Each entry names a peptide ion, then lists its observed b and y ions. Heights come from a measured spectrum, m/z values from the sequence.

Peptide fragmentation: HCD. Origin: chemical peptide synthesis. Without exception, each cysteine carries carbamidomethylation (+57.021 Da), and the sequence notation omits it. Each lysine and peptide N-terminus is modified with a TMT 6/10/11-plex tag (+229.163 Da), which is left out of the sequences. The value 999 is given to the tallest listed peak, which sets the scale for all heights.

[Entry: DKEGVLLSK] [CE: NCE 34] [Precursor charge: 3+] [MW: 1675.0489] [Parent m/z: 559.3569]
Peak m/z, relative abundance, Annotation
550.839, 999, b6 2+
494.297, 769, b5 2+
463.308, 549, y2
576.392, 500, y3
607.381, 450, b7 2+
416.252, 330, b3 2+
689.476, 310, y4
444.763, 270, b4 2+
666.437, 270, y8 2+
345.197, 160, b1
376.276, 150, y1
650.897, 110, b8 2+
845.566, 100, y6
351.731, 60, b2 2+
788.544, 40, y5
987.588, 40, b5
974.608, 30, y7
1100.672, 30, b6
831.498, 20, b3
$$$$

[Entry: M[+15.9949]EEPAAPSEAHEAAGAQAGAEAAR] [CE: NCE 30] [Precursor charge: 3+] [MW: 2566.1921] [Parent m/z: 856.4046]
Peak m/z, relative abundance, Annotation
1043.523, 999, y12
901.449, 819, y10
1172.565, 769, y13
874.418, 679, b6
972.486, 669, y11
762.846, 509, b12 2+
1258.582, 390, b10
698.324, 300, b11 2+
1309.624, 260, y14
798.364, 240, b13 2+
655.316, 220, y14 2+
803.381, 210, b5
833.883, 210, b14 2+
847.398, 200, y18 2+
645.331, 170, y7
798.872, 170, y17 2+
175.119, 160, y1
773.390, 160, y8
844.427, 150, y9
317.193, 140, y3
635.291, 140, b3
1187.545, 130, b9
574.294, 100, y6
1380.661, 100, y15
690.834, 90, y15 2+
1058.503, 70, b8
1693.789, 70, y18
506.248, 60, b2
862.393, 60, b15 2+
882.917, 60, y19 2+
897.912, 60, b16 2+
997.460, 60, b18 2+
377.206, 50, b1
961.941, 50, b17 2+
$$$$

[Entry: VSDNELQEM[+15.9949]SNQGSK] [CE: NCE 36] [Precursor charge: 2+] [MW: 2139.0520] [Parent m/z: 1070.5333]
Peak m/z, relative abundance, Annotation
531.298, 999, b3
329.239, 571, b1
520.329, 547, y3
774.383, 523, b5
376.276, 428, y1
887.467, 285, b6
463.308, 238, y2
996.498, 238, y7
1015.526, 238, b7
648.388, 214, y4
762.431, 214, y5
849.463, 214, y6
416.271, 190, b2
645.341, 190, b4
1144.568, 119, b8
1125.541, 24, y8
$$$$

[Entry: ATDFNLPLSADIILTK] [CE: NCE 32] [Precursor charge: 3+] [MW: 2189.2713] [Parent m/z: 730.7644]
Peak m/z, relative abundance, Annotation
891.477, 999, b6
477.323, 589, y2
590.407, 549, y3
703.492, 430, y4
376.276, 390, y1
778.393, 320, b5
1374.710, 140, b11
931.603, 100, y6
1101.614, 90, b8
816.576, 60, y5
517.282, 50, b3
1089.672, 50, y8
664.350, 40, b4
1002.640, 40, y7
1299.808, 30, y10
1487.794, 30, b12
650.408, 20, y10 2+
1188.646, 20, b9
301.207, 10, b1
$$$$

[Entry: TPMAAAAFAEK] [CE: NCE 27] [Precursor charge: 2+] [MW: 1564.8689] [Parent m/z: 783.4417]
Peak m/z, relative abundance, Annotation
331.218, 999, b1
1235.666, 240, y10
376.276, 230, y1
576.355, 110, y3
618.336, 110, y10 2+
723.424, 110, y4
794.461, 100, y5
505.318, 90, y2
630.348, 90, b4
772.422, 80, b6
865.498, 80, y6
701.385, 70, b5
843.460, 60, b7
936.535, 60, y7
559.311, 50, b3
1007.572, 40, y8
990.528, 30, b8
1190.608, 30, b10
1061.565, 20, b9
1138.613, 10, y9
$$$$

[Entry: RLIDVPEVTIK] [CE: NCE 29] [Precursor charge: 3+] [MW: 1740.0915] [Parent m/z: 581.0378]
Peak m/z, relative abundance, Annotation
364.237, 999, b4 2+
526.819, 609, b7 2+
576.353, 569, b8 2+
590.407, 549, y3
376.276, 370, y1
413.771, 350, b5 2+
489.360, 280, y2
626.877, 270, b9 2+
458.289, 240, y6 2+
689.476, 200, y4
915.571, 140, y6
1014.640, 140, y7
462.297, 130, b6 2+
826.535, 130, b5
727.466, 110, b4
683.419, 60, b10 2+
818.518, 60, y5
1052.630, 60, b7
295.707, 30, y3 2+
345.242, 20, y4 2+
507.823, 20, y7 2+
245.184, 10, y2 2+
306.723, 10, b3 2+
1151.699, 10, b8
1252.746, 10, b9
$$$$

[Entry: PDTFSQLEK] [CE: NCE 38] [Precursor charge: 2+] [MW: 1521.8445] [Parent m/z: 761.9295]
Peak m/z, relative abundance, Annotation
442.250, 999, b2
376.276, 629, y1
505.318, 290, y2
543.298, 250, b3
905.457, 240, b6
833.493, 220, y5
618.402, 200, y3
1081.609, 200, y7
690.366, 160, b4
777.398, 140, b5
1147.583, 130, b8
1018.541, 120, b7
746.461, 100, y4
980.561, 100, y6
1196.636, 30, y8
327.223, 10, b1
$$$$

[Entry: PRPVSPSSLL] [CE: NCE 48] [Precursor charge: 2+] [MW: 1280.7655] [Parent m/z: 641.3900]
Peak m/z, relative abundance, Annotation
475.785, 999, b7 2+
383.742, 768, b5 2+
132.102, 494, y1
766.477, 417, b5
245.186, 406, y2
432.269, 373, b6 2+
519.301, 340, b8 2+
679.445, 285, b4
483.324, 198, b2
950.562, 176, b7
516.303, 165, y5
1037.594, 154, b8
580.377, 132, b3
$$$$